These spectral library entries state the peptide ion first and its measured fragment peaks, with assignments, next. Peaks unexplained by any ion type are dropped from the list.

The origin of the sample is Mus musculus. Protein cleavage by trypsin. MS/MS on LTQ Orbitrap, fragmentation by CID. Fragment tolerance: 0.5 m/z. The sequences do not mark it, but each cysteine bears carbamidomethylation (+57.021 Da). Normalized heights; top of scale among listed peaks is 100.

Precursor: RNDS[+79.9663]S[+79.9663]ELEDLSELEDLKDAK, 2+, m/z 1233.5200
1075.8 [10] (b18-H3PO4^2) | 1160.3 [3] (b19^2) | 1184.4 [100] (prec-H3PO4^2)
1188.1 [2] (b9-H2O) | 1206.3 [3] (b9) | 1260.8 [3] (y11)
1357.5 [3] (y12-H2O) | 1617.5 [3] (y14) | 1892.4 [4] (b15)
How sure: highly likely, 95%

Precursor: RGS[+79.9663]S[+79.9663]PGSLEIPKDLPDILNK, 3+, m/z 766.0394
450.2 [2] (b4-H3PO4) | 487.4 [4] (y4) | 488.3 [1] (y4+i)
577.1 [15] (y10^2) | 633.3 [5] (y11^2) | 694.1 [2] (b13-H3PO4^2)
695.0 [2] (y18^3) | 733.6 [100] (prec-H3PO4^3) | 754.5 [5] (y13^2)
866.1 [3] (y16-H2O^2) | 875.1 [12] (y16^2) | 905.5 [3] (b16^2)
927.3 [2] (y8) | 928.3 [1] (y8+i) | 958.5 [3] (y17^2)
1031.3 [5] (b9) | 1144.3 [7] (b10) | 1145.5 [2] (b10+i)
1152.5 [3] (y10)
How sure: highly likely, 95%

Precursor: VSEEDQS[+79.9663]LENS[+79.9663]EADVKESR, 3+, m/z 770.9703
262.2 [2] (y2) | 519.3 [3] (y4) | 559.0 [6] (y10-H3PO4^2)
608.0 [6] (y10^2) | 618.3 [2] (y5) | 663.5 [12] (y11-H2O^2)
688.1 [2] (b6) | 729.1 [8] (y12^2) | 738.1 [14] (y18^3)
738.7 [100] (prec-H3PO4^3) | 812.5 [9] (y13^2) | 876.6 [3] (y14^2)
885.1 [6] (y15-H3PO4^2) | 934.0 [8] (y15^2) | 949.6 [2] (y16-H3PO4^2)
1025.4 [2] (b17^2) | 1054.0 [9] (y17-H2O^2) | 1063.1 [3] (y17^2)
1106.6 [6] (y18^2)
How sure: almost certain, 99%

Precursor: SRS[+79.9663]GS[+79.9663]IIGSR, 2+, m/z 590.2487
319.1 [4] (y3) | 432.3 [6] (y4) | 541.3 [100] (prec-H3PO4^2)
581.2 [9] (prec-H2O^2) | 650.3 [2] (b6-H3PO4) | 763.4 [2] (b7-H3PO4)
838.4 [1] (y8-H3PO4) | 861.1 [3] (b7)
How sure: highly likely, 90%

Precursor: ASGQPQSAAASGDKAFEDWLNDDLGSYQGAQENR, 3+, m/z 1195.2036
617.5 [15] (y5) | 674.3 [24] (y6) | 737.9 [14] (b16^2)
802.4 [21] (y7 or b17^2) | 965.4 [8] (y8) | 991.1 [13] (y17^2)
1000.6 [9] (b20-H2O^2) | 1052.6 [18] (y9) | 1055.8 [9] (y18^2)
1109.3 [56] (y10) | 1123.7 [8] (y31^3 or b22^2) | 1181.4 [17] (b23^2)
1222.4 [12] (y11) | 1228.7 [14] (y21^2) | 1238.1 [10] (b24^2)
1337.6 [11] (y12) | 1429.1 [32] (y26^2) | 1456.0 [11] (b28^2 or y27-H2O^2)
1583.7 [9] (b31^2) | 1620.9 [100] (y30^2) | 1718.7 [17] (b18)
1719.6 [17] (b18+i)
How sure: almost certain, 99%

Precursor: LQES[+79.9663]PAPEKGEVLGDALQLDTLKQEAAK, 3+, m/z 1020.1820
715.1 [3] (y13^2) | 841.3 [3] (y24^3) | 864.4 [3] (y25-H3PO4^3)
888.5 [3] (y8) | 979.9 [2] (b19-H3PO4^2) | 987.7 [100] (prec-H3PO4^3)
999.9 [3] (y19^2) | 1003.4 [5] (y9) | 1064.0 [3] (y20^2)
1116.8 [3] (y10) | 1148.7 [2] (b11-H3PO4) | 1177.1 [9] (y22^2)
1244.5 [2] (y11) | 1245.5 [1] (y11+i) | 1261.4 [10] (y24^2)
1336.7 [2] (b25-H3PO4^2)
How sure: almost certain, 99%